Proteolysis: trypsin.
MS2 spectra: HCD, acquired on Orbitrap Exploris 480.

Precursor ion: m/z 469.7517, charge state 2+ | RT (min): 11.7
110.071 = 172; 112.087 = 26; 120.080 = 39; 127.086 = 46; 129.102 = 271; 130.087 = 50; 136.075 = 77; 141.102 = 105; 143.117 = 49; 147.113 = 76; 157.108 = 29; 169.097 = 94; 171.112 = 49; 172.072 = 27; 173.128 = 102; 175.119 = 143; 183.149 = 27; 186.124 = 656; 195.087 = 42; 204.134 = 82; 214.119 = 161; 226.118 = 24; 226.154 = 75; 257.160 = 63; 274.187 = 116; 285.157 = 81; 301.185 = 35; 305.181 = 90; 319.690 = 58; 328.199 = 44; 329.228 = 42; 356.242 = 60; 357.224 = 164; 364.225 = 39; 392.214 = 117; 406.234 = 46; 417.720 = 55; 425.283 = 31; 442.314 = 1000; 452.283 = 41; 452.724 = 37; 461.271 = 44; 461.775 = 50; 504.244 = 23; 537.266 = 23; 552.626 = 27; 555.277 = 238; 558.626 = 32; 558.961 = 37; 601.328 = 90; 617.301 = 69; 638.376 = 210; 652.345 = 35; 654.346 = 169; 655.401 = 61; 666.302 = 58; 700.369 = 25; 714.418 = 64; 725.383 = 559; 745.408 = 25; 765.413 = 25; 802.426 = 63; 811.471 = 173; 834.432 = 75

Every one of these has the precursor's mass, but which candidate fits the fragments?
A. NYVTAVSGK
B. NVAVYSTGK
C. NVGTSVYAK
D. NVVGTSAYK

Candidate B, NVAVYSTGK. b and y ion matches: 3 for A, 9 for B, 3 for C and 3 for D.

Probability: 99%
Peak identities:
- y1-18, 129.102
- y1-17, 130.087
- Y immonium, 136.075
- y1, 147.113
- a2, 186.124
- y2, 204.134
- b2, 214.119
- a3, 257.160
- b3, 285.157
- y3, 305.181
- y4, 392.214
- y5-18, 537.266
- y5, 555.277
- y6, 654.346
- y7, 725.383